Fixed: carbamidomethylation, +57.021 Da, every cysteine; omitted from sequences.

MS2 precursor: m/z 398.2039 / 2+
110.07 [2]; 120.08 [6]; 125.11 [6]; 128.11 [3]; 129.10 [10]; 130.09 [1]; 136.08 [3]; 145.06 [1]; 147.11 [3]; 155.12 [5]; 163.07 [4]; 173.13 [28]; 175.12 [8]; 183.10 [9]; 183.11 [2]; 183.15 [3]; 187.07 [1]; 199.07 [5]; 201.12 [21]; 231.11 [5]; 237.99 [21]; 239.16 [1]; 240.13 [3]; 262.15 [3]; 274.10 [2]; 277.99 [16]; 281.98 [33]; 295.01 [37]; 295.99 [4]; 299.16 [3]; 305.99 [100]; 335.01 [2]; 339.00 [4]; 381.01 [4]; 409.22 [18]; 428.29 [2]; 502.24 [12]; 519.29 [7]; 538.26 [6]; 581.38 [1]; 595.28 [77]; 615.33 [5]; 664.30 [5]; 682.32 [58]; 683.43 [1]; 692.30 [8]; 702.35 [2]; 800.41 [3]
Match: LSGEFSR
Certainty: very strong, 99%
Alternatives: none found
Formula: C34H54N10O12
Error: +1.2 ppm
Explained intensity: 42%
Bonds covered: 6 of 6
Source protein: Outer dynein arm-docking complex subunit 4 (ODAD4, Q96NG3)
Observed mass: 794.393 Da
Peak assignments:
120.08 → Imm-F
145.06 → int SG
173.13 → a2
175.12 → y1
183.11 → b2-H2O
187.07 → int GE
201.12 → b2
240.13 → b3-H2O
262.15 → y2
274.10 → int SGE
409.22 → y3
538.26 → y4
595.28 → y5
664.30 → y6-H2O
682.32 → y6

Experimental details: Sampled organism(s): Homo sapiens. Enzymatic digestion was performed using trypsin. Fragmentation: HCD.